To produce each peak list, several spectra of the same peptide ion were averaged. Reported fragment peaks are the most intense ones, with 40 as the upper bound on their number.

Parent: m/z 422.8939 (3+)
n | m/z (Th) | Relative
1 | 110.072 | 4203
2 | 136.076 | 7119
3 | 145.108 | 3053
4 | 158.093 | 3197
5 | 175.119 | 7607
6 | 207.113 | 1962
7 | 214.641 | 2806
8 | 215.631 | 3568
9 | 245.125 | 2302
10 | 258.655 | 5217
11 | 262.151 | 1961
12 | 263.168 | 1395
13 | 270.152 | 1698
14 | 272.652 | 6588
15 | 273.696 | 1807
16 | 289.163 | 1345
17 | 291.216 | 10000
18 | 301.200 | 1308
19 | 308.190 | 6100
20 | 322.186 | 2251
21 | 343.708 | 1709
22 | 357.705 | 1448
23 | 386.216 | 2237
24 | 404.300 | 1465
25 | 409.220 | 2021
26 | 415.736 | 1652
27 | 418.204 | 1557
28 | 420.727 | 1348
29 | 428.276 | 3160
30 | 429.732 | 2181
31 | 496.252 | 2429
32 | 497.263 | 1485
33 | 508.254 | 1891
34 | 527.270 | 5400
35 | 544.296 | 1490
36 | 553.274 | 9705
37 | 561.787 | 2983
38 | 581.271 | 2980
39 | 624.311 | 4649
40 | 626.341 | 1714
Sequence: (itraq4)-ERNVAGSFSR (prob. 99%)
Mods: an iTRAQ 4-plex tag on the N-terminus; Formula: C50[13C]3H87N18[15N]O17; Matched intensity: 52%; Cleavages seen: 9 of 9
Peak assignments: [(553.274, "y5"), (175.119, "y1"), (272.652, "b3++"), (527.270, "b3-NH3"), (624.311, "y6"), (215.631, "b2++"), (158.093, "y1-NH3"), (145.108, "tag ion"), (496.252, "y4"), (245.125, "y2-NH3"), (322.186, "b4++"), (386.216, "b6++"), (429.732, "b7++"), (409.220, "y3"), (262.151, "y2"), (626.341, "b4-NH3"), (544.296, "b3"), (497.263, "y9++"), (357.705, "b5++"), (420.727, "b7-H2O++")]

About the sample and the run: Species of origin: Plasmodium falciparum. The peptide ions were fragmented by HCD.